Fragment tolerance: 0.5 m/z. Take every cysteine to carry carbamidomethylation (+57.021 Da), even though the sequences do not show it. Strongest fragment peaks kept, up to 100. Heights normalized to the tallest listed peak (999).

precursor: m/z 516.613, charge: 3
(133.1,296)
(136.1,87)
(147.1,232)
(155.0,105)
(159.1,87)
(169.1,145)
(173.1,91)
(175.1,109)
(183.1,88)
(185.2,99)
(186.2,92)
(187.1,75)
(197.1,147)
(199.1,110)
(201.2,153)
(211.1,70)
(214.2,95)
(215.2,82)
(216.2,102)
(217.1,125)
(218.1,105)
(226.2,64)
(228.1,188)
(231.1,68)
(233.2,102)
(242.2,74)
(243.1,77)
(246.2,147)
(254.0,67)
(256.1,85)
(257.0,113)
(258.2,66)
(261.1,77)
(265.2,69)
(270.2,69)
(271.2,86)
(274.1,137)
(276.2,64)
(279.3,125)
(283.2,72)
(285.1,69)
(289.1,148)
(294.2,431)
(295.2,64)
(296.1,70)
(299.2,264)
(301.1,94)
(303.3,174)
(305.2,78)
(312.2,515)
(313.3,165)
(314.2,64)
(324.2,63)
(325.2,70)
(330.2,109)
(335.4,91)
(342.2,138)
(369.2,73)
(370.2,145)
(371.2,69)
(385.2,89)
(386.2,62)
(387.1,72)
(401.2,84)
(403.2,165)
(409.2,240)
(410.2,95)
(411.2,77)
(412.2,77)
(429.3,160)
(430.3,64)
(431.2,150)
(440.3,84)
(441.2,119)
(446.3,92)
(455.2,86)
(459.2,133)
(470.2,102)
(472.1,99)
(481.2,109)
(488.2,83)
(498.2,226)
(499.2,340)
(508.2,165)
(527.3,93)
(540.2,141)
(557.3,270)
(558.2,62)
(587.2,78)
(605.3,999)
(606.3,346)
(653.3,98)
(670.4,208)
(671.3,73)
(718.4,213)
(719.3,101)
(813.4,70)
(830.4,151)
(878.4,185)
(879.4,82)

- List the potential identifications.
  #1 SKNVQICLPVDFK (high, 99%)

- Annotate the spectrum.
  y1+ +K 147.1, y2+ +F 294.2, y3+ +D 409.2, y4+ +V 508.2, y5+ +P 605.3, y6+ +L 718.4, y7+ +C 878.4, b2+ +SK 216.2, b3+ +N 330.2, b4+ +V 429.3, b5+ +Q 557.3, b5++ 279.3, b6+ +I 670.4, b7+ +C 830.4, b8++ +L 472.1, y2-H2O+ 276.2, y5-H2O+ 587.2, b3-H2O+ 312.2, b4-NH3+ 412.2, b7-NH3+ 813.4, b4+ isotope 430.3, b5+ isotope 558.2, y5+ isotope 606.3, b6+ isotope 671.3, y6+ isotope 719.3, y7+ isotope 879.4